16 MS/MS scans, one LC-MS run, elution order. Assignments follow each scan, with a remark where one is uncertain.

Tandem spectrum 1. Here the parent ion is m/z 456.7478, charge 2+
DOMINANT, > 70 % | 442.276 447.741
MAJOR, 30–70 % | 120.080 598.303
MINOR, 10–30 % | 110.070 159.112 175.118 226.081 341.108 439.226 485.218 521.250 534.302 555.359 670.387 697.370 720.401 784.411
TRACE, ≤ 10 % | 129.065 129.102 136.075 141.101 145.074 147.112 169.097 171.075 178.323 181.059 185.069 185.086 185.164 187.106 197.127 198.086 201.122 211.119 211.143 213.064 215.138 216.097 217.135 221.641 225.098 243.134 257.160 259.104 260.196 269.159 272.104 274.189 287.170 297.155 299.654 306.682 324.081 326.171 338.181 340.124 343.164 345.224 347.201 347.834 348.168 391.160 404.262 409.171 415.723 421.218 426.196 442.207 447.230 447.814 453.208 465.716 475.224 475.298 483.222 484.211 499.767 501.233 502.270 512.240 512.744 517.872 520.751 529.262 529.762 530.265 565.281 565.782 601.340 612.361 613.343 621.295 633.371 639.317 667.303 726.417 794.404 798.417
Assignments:
y1 +R: 175.118
y2 +V: 274.189
y3 +A: 345.224
y4 +P: 442.276
y4²⁺: 221.641
y5 +L: 555.359
y6 +D: 670.387
b6: 639.317
y2-NH3: 257.160
b2-H2O: 225.098
b2-NH3: 226.081
b3-H2O: 340.124
b3-NH3: 341.108
b4-H2O: 453.208
b6-H2O: 621.295
parent-H2O²⁺: 447.741
int. DLP: 326.171
Top hit: QNDLPAVR
Estimated confidence: 99%
Could also be: -
Calculated monoisotopic mass: 911.4825 Da
Precursor mass error: -1.6 ppm
Explained intensity: 38%
Measured neutral mass: 911.481 Da
Residues the ladder does not order: Q1-N2

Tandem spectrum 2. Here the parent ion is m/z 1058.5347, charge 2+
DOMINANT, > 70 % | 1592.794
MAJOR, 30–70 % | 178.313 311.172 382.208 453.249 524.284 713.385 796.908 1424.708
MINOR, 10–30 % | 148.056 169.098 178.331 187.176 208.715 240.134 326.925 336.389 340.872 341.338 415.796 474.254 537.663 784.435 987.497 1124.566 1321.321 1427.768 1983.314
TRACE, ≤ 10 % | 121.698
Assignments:
y4: 474.254
y7 +PAA: 713.385
y8 +A: 784.435
y14: 1424.708
y16 +PA: 1592.794
y16²⁺: 796.908
y21²⁺: 987.497
b3 +AAP: 240.134
b4 +A: 311.172
b5 +A: 382.208
b6 +A: 453.249
b7 +A: 524.284
int. AP: 169.098
Top hit: AAPAAAAPAPQQEGTAPAAPTEK
Estimated confidence: 90%
Could also be: -
Calculated monoisotopic mass: 2115.0596 Da
Precursor mass error: -2.3 ppm
Explained intensity: 66%
Protein match: Plasma membrane ATPase (FGENESH: predicted gene_4.96, A0A0K3C9M6)
Species: Rhodotorula toruloides
Measured neutral mass: 2115.055 Da
Residues the ladder does not order: P8-A9, P10-T15, P17-A19, P20-K23

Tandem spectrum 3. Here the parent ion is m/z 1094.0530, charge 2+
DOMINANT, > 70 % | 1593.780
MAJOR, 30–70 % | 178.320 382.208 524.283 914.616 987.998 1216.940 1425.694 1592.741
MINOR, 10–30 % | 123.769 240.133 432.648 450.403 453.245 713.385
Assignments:
y7: 713.385
b5: 382.208
b6 +A: 453.245
b7 +A: 524.283
int. AAP: 240.133
Top hit: AAAPAAAAPAPQQEGTAPAAPTEK
Estimated confidence: 60%
Could also be: -
Measured neutral mass: 2186.091 Da

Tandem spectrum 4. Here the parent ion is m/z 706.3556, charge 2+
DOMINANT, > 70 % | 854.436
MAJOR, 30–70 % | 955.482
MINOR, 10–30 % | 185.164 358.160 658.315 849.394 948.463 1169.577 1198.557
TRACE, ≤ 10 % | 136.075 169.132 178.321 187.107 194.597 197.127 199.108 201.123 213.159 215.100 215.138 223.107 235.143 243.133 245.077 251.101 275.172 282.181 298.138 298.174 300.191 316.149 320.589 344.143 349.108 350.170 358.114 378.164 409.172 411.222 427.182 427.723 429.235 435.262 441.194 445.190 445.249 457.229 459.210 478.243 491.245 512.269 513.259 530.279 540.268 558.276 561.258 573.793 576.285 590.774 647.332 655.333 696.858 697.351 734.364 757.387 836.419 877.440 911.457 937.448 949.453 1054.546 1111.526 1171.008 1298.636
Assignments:
y5: 561.258
y6 +P: 658.315
y7 +V: 757.387
y8 +P: 854.436
y8²⁺: 427.723
y9 +T: 955.482
y9²⁺: 478.243
y10 +V: 1054.546
y11 +D: 1169.577
y12 +E: 1298.636
b2 +IE: 243.133
b3 +D: 358.160
b4 +V: 457.229
b5 +T: 558.276
b6 +P: 655.333
y8-H2O: 836.419
y11-H2O²⁺: 576.285
b5-H2O: 540.268
a2: 215.138
a4: 429.235
a5: 530.279
parent-H2O²⁺: 697.351
int. PV-CO: 169.132
int. DV-CO: 187.107
int. PV: 197.127
int. TP: 199.108
int. VT: 201.123
int. DV: 215.100
int. ED: 245.077
int. DVT-H2O: 298.138
int. VTP: 298.174
int. DVT: 316.149
int. EDV: 344.143
int. EDVT: 445.190
Top hit: IEDVTPVPT(-18.01)DSTR
Estimated confidence: 25%
Could also be: IEDVTPVPTDST(-18.01)R - 25%; IEDVTPVPTD(-18.01)STR - 20%; IEDVTPVPTDS(-18.01)TR - 15%
Positional isomers that this scan does not fully resolve.
Measured neutral mass: 1410.697 Da

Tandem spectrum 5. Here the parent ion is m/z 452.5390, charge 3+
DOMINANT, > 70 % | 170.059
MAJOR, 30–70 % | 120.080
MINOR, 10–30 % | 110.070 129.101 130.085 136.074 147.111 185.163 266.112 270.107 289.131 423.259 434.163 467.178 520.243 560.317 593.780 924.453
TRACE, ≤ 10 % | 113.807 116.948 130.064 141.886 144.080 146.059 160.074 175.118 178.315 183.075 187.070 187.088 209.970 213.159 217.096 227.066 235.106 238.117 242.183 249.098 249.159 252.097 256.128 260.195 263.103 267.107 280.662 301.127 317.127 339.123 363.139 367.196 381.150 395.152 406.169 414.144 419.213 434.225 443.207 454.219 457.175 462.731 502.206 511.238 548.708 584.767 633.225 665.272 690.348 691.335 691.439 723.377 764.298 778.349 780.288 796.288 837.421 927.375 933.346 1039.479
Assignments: no assignments
Top hit: no confident match
Measured neutral mass: 1354.595 Da

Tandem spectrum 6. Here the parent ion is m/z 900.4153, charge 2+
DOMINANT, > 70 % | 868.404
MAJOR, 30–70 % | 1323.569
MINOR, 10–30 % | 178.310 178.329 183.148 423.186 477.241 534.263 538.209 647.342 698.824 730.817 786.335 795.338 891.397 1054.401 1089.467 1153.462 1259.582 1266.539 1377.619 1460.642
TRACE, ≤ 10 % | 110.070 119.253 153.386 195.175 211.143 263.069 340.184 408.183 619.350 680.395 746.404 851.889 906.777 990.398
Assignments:
y3 +M(+15.99)EK: 423.186
y4 +D: 538.209
y8: 1054.401
y9 +V: 1153.462
y10 +I: 1266.539
y11 +G: 1323.569
y12 +H: 1460.642
y12²⁺: 730.817
y13²⁺ +E: 795.338
y14²⁺ +I: 851.889
b2 +PI: 211.143
b3 +E: 340.184
b4 +H: 477.241
b5 +G: 534.263
b6 +I: 647.342
b7 +V: 746.404
b12: 1377.619
y8-CH4SO: 990.398
y9-CH4SO: 1089.467
y11-CH4SO: 1259.582
y12-CH4SO²⁺: 698.824
y13-H2O²⁺: 786.335
a2: 183.148
a6: 619.350
parent-CH4SO²⁺: 868.404
parent-H2O²⁺: 891.397
immonium H: 110.070
Top hit: PIEHGIVTNWDDM(+15.99)EK
Estimated confidence: 99%
Could also be: -
Calculated monoisotopic mass: 1798.8196 Da
Precursor mass error: -2.0 ppm
Explained intensity: 88%
Measured neutral mass: 1798.816 Da
Residues the ladder does not order: T8-D11, M13-K15

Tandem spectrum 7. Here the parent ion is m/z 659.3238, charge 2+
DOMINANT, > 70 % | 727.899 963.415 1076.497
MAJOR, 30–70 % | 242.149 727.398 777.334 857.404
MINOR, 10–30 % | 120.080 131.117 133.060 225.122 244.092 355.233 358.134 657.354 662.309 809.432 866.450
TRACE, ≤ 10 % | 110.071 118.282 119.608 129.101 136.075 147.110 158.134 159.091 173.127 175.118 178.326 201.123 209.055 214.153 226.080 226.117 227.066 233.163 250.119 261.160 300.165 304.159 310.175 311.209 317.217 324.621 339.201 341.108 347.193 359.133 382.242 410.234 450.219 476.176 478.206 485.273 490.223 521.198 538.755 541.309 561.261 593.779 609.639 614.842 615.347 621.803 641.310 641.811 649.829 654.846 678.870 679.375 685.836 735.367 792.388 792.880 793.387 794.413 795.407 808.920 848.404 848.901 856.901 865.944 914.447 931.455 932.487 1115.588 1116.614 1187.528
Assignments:
y1 +R: 175.118
y2 +E: 304.159
y4 +GQ(+0.98): 490.223
y5 +A: 561.261
y6 +T: 662.309
y7 +D: 777.334
y8 +W: 963.415
y9 +I: 1076.497
y9²⁺: 538.755
b2 +LQ: 242.149
b3 +I: 355.233
b4 +W: 541.309
y10-NH3: 1187.528
y10-H2O²⁺: 593.779
b2-NH3: 225.122
a2: 214.153
immonium W: 159.091
Top hit: LQIWDTAGQ(+0.98)ER
Estimated confidence: 95%
Could also be: LQLWDTAGQ(+0.98)ER - 5%
I/L variants: identical fragment masses.
Calculated monoisotopic mass: 1316.6361 Da
Precursor mass error: -2.3 ppm
Explained intensity: 37%
Measured neutral mass: 1316.633 Da
Residues the ladder does not order: L1-Q2, G8-Q9

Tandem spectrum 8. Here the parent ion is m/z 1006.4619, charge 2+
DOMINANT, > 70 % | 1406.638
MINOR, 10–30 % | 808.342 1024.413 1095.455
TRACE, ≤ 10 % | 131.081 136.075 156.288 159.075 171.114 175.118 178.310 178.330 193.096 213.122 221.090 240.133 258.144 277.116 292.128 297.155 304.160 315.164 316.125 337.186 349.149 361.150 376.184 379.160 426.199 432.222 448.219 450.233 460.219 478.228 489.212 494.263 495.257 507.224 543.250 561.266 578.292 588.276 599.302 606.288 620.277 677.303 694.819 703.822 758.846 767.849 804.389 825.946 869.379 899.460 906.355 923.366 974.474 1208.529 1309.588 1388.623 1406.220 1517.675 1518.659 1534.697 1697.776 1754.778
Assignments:
y1 +R: 175.118
y2 +E: 304.160
y3 +Q: 432.222
y5 +GM: 620.277
y6 +G: 677.303
y7 +M: 808.342
y8 +D: 923.366
y9 +T: 1024.413
y10 +A: 1095.455
y11 +L: 1208.529
y12 +T: 1309.588
y13 +P: 1406.638
y13²⁺: 703.822
y14 +Q: 1534.697
y14²⁺: 767.849
y15 +Y: 1697.776
y16 +G: 1754.778
b2 +SA: 159.075
b3 +V: 258.144
b4 +G: 315.164
b5 +Y: 478.228
b6 +Q: 606.288
b8 +PT: 804.389
y8-NH3: 906.355
y13-H2O: 1388.623
y13-H2O²⁺: 694.819
y14-NH3: 1517.675
y14-H2O²⁺: 758.846
y16-NH3²⁺: 869.379
b3-H2O: 240.133
b4-H2O: 297.155
b5-H2O: 460.219
b6-H2O: 588.276
b9-H2O: 899.460
a2: 131.081
a5: 450.233
a6: 578.292
int. AV: 171.114
int. GY-CO: 193.096
int. GY: 221.090
int. YQ: 292.128
int. GYQ: 349.149
int. VGYQ: 448.219
int. PTLATD: 599.302
immonium Y: 136.075
Top hit: SAVGYQPTLATDMGGMQER
Estimated confidence: 99%
Could also be: -
Calculated monoisotopic mass: 2010.9139 Da
Precursor mass error: -2.3 ppm
Explained intensity: 87%
Measured neutral mass: 2010.909 Da
Residues the ladder does not order: S1-A2, G15-M16

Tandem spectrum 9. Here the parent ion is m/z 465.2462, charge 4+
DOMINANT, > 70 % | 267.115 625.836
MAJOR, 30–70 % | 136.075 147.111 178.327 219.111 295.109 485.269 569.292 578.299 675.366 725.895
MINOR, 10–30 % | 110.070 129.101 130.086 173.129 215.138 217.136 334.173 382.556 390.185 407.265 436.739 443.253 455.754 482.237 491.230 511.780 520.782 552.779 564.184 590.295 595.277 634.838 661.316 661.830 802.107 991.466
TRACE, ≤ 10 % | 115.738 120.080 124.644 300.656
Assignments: no assignments
Top hit: none found
Measured neutral mass: 1856.956 Da

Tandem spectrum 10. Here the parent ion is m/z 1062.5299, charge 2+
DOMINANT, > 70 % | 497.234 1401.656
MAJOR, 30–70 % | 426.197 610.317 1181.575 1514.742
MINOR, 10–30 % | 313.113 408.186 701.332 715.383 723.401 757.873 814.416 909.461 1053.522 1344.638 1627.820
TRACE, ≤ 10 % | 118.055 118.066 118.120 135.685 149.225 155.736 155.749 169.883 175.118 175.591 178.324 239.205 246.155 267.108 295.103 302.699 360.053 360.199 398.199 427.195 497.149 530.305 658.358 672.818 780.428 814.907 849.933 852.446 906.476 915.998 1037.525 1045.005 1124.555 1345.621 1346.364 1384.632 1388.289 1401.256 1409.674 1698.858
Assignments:
y1 +R: 175.118
y2 +A: 246.155
y3 +N: 360.199
y5 +GL: 530.305
y6 +Q: 658.358
y7 +G: 715.383
y8 +H: 852.446
y9 +G: 909.461
y10 +Q: 1037.525
y11 +S: 1124.555
y12 +G: 1181.575
y13 +Y: 1344.638
y13²⁺: 672.818
y14 +G: 1401.656
y14²⁺: 701.332
y15 +I: 1514.742
y15²⁺: 757.873
y16 +L: 1627.820
y16²⁺: 814.416
y17 +A: 1698.858
y17²⁺: 849.933
y18²⁺ +L: 906.476
b3 +NDT(-18.01): 313.113
b4 +L: 426.197
b5 +A: 497.234
b6 +L: 610.317
b7 +I: 723.401
b8 +G: 780.428
b14: 1409.674
y14-NH3: 1384.632
b3-H2O: 295.103
b4-H2O: 408.186
a4: 398.199
parent-H2O²⁺: 1053.522
Top hit: NDT(-18.01)LALIGYGSQGHGQGLNAR
Estimated confidence: 50%
Could also be: ND(-18.01)TLALIGYGSQGHGQGLNAR - 40%
Positional isomers that this scan does not fully resolve.
Measured neutral mass: 2123.045 Da

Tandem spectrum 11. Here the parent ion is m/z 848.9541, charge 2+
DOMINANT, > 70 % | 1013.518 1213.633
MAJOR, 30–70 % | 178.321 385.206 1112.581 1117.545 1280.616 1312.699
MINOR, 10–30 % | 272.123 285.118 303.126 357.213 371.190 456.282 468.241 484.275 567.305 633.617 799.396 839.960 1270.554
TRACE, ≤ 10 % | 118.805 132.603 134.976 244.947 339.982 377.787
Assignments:
y8: 1013.518
y9 +V: 1112.581
y10 +T: 1213.633
y11 +V: 1312.699
b3 +VGD: 272.123
b4 +I: 385.206
b5 +V: 484.275
b6-H2O: 567.305
a4: 357.213
a5: 456.282
Top hit: VGDIVTVGQC(+125.05)RPLSK
Estimated confidence: 90%
Could also be: -
Calculated monoisotopic mass: 1695.8978 Da
Precursor mass error: -2.4 ppm
Explained intensity: 57%
Measured neutral mass: 1695.894 Da
Residues the ladder does not order: V1-D3, G8-K15

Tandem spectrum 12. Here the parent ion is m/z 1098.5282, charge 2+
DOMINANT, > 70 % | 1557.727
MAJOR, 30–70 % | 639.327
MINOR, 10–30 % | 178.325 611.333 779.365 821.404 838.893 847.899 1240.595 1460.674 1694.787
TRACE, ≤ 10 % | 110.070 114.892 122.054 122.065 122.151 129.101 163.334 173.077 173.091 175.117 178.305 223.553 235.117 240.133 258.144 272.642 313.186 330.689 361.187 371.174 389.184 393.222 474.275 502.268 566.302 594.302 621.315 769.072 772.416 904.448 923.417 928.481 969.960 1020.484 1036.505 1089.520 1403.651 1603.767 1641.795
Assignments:
y1 +R: 175.117
y3 +FA: 393.222
y8: 923.417
y9 +L: 1036.505
y11 +GF: 1240.595
y12 +Y: 1403.651
y13 +G: 1460.674
y14 +P: 1557.727
y14²⁺: 779.365
y15 +H: 1694.787
y15²⁺: 847.899
y16²⁺ +I: 904.448
y17²⁺ +M: 969.960
y18²⁺ +T: 1020.484
b3 +GVT: 258.144
b4 +M: 389.184
b5 +I: 502.268
b6 +H: 639.327
b15: 1603.767
y15-H2O²⁺: 838.893
b3-H2O: 240.133
b4-H2O: 371.174
b6-H2O: 621.315
a2: 129.101
a4: 361.187
a5: 474.275
a6: 611.333
parent-H2O²⁺: 1089.520
int. HP: 235.117
immonium H: 110.070
Top hit: GVTMIHPGYGFLSENAEFAR
Estimated confidence: 99%
Could also be: -
Calculated monoisotopic mass: 2195.0470 Da
Precursor mass error: -2.3 ppm
Explained intensity: 81%
Measured neutral mass: 2195.042 Da
Residues the ladder does not order: G1-V2, G10-F11, S13-N15, A16-E17, F18-A19

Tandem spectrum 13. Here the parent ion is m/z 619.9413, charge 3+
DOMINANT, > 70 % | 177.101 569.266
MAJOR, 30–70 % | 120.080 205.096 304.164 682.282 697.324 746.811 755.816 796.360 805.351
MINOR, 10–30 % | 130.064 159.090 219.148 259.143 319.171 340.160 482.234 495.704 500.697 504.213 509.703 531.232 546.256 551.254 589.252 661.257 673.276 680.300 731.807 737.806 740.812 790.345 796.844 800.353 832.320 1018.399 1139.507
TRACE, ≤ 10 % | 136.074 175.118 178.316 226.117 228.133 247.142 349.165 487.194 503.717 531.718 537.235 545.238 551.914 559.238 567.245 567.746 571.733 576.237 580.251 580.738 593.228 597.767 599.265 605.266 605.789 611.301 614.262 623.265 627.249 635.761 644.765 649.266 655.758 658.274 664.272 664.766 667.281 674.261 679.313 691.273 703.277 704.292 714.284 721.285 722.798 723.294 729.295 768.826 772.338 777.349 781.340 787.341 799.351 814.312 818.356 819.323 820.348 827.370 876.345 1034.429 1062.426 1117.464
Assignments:
y1 +R: 175.118
y3 +GS: 319.171
y4 +Y: 482.234
y5 +S: 569.266
y6 +Q: 697.324
y6²⁺: 349.165
y12²⁺: 704.292
y14²⁺ +VF: 827.370
y14³⁺: 551.914
b2 +GF: 205.096
b3 +V: 304.164
b7: 819.323
b8 +G: 876.345
b9 +W: 1062.426
y5-H2O: 551.254
y6-H2O: 679.313
y6-NH3: 680.300
y6-H2O²⁺: 340.160
y11-H2O²⁺: 644.765
y13-H2O²⁺: 768.826
y14-H2O²⁺: 818.356
a2: 177.101
a9: 1034.429
parent-NH3³⁺: 614.262
int. FV-CO: 219.148
int. VQ: 228.133
int. FV: 247.142
immonium F: 120.080
immonium Y: 136.074
immonium W: 159.090
Top hit: GFVFTENGWVQSYGSR + an aluminium ion in place of three protons (+23.958 Da) (site open)
Estimated confidence: 90%
Could also be: -
Measured neutral mass: 1856.802 Da

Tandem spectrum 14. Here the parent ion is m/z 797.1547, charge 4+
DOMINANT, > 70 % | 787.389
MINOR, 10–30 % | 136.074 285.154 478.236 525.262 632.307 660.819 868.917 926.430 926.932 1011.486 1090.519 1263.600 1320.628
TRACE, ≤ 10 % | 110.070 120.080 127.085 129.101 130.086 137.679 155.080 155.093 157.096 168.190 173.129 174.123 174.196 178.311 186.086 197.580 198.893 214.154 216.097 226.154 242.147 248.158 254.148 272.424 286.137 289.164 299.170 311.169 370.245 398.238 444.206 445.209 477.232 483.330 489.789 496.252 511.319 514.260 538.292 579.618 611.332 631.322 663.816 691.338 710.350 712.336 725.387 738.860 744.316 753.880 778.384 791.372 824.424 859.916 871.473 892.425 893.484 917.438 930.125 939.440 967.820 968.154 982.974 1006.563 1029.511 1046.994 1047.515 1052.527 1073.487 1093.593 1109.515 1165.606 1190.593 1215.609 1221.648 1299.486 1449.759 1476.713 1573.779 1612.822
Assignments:
y2 +TK: 248.158
y4 +HE: 514.260
y10: 1263.600
y10²⁺: 632.307
y11 +G: 1320.628
y11²⁺: 660.819
y12²⁺ +V: 710.350
y13 +G: 1476.713
y13²⁺: 738.860
y14 +P: 1573.779
y14²⁺: 787.389
y14³⁺: 525.262
y15²⁺ +Y: 868.917
y15³⁺: 579.618
y16²⁺ +D: 926.430
y17²⁺ +L: 982.974
y18²⁺ +G: 1011.486
y19²⁺ +A: 1046.994
y20²⁺ +S: 1090.519
y25³⁺: 892.425
y26³⁺ +L: 930.125
y27³⁺ +I: 967.820
y29³⁺ +GQ: 1029.511
b2 +VG: 157.096
b3 +Q: 285.154
b4 +I: 398.238
b5 +L: 511.319
b9: 893.484
b10 +I: 1006.563
b11 +S: 1093.593
b13 +AG: 1221.648
b13²⁺: 611.332
b15 +LD: 1449.759
b15²⁺: 725.387
b16 +Y: 1612.822
y1-NH3: 130.086
y4-H2O: 496.252
y14-H2O²⁺: 778.384
y15-H2O²⁺: 859.916
y16-H2O²⁺: 917.438
b11-H2O²⁺: 538.292
a2: 129.101
a4: 370.245
a5: 483.330
int. PG-CO: 127.085
int. PG: 155.080
int. GQ: 186.086
int. QI-CO: 214.154
int. SAG: 216.097
int. QI: 242.147
int. PGV: 254.148
int. GLD: 286.137
int. GQI: 299.170
int. PGVG: 311.169
immonium H: 110.070
immonium Y: 136.074
y16²⁺ 13C: 926.932
y27³⁺ 13C: 968.154
Top hit: VGQILGTHSISAGLDYPGVGPEHAW(+15.99)LHETK
Estimated confidence: 40%
Could also be: VGQILGTHSISAGLDYPGVGPEH(+15.99)AWLHETK - 25%
Positional isomers that this scan does not fully resolve.
Measured neutral mass: 3184.590 Da

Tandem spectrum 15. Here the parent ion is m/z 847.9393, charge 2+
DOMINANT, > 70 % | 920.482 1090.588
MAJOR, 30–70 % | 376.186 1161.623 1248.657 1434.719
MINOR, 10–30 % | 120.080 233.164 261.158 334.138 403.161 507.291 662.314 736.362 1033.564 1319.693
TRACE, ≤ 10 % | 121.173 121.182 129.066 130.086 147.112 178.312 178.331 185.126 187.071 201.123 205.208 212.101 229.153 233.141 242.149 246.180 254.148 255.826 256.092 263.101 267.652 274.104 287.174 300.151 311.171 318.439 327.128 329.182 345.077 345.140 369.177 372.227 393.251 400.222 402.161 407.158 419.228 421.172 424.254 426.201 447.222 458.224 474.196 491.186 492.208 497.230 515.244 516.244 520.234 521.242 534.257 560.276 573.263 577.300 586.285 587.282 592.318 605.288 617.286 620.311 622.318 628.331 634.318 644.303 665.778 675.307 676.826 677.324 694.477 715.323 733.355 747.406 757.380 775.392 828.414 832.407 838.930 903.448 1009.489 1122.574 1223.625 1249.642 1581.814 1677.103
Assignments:
y1 +K: 147.112
y2 +V: 246.180
y3 +F: 393.251
y4 +N: 507.291
y5 +D: 622.318
y6 +N: 736.362
y8 +AL: 920.482
y9 +I: 1033.564
y10 +G: 1090.588
y11 +A: 1161.623
y12 +S: 1248.657
y13 +A: 1319.693
y14 +D: 1434.719
b2 +IF: 261.158
b3 +D: 376.186
b4 +A: 447.222
b5 +S: 534.257
b6 +A: 605.288
b7 +G: 662.314
b8 +I: 775.392
y1-NH3: 130.086
y2-NH3: 229.153
y8-NH3: 903.448
b5-H2O: 516.244
b6-H2O: 587.282
b7-H2O: 644.303
b8-H2O: 757.380
b9-H2O: 828.414
a2: 233.164
a4: 419.228
a6: 577.300
a7: 634.318
a8: 747.406
parent-H2O²⁺: 838.930
int. AG: 129.066
int. IA: 185.126
int. DA: 187.071
int. AGI: 242.149
int. DAS-H2O: 256.092
int. FD: 263.101
int. DAS: 274.104
int. SAGI: 329.182
int. FDA: 334.138
int. DASA: 345.140
int. FDAS: 421.172
int. NDNF: 491.186
immonium F: 120.080
Top hit: IFDASAGIALNDNFVK
Estimated confidence: 99%
Could also be: -
Calculated monoisotopic mass: 1693.8675 Da
Precursor mass error: -2.1 ppm
Explained intensity: 79%
Measured neutral mass: 1693.864 Da
Residues the ladder does not order: I1-F2, A9-L10

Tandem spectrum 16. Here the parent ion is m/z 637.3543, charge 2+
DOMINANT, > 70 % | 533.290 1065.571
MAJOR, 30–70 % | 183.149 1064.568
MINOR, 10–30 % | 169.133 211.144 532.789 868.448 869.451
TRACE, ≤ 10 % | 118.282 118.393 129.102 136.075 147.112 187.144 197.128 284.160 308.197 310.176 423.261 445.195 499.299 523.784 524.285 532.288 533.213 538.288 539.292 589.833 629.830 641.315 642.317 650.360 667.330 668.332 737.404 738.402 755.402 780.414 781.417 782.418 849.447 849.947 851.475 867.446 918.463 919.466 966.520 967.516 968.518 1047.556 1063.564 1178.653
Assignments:
y1 +K: 147.112
y2 +Y: 310.176
y3 +L: 423.261
y4 +D: 538.288
y5 +E: 667.330
y6 +L: 780.414
y7 +S: 867.446
y8 +V: 966.520
y9 +P: 1063.564
y9²⁺: 532.288
b2 +PL: 211.144
b3 +P: 308.197
y1-H2O: 129.102
a2: 183.149
int. PVS: 284.160
int. SLED: 445.195
int. PVSLED: 641.315
immonium Y: 136.075
Top hit: PLPVSLEDLYK
Estimated confidence: 99%
Could also be: -
Calculated monoisotopic mass: 1272.6966 Da
Precursor mass error: -2.0 ppm
Explained intensity: 22%
Measured neutral mass: 1272.694 Da
Residues the ladder does not order: P1-L2

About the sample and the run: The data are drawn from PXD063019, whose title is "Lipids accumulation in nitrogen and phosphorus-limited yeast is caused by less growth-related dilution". Species in the dataset: Yarrowia lipolytica and Rhodotorula toruloides. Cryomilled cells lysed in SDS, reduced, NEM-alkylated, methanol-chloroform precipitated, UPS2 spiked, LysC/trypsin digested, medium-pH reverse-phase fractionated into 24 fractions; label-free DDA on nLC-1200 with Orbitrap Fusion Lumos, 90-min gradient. Conditions of this sample: strain: IFO0880; material: cells; method: label-free data-dependent acquisition, Orbitrap Fusion Lumos. Proteolysis: trypsin. Fragmentation technique: HCD.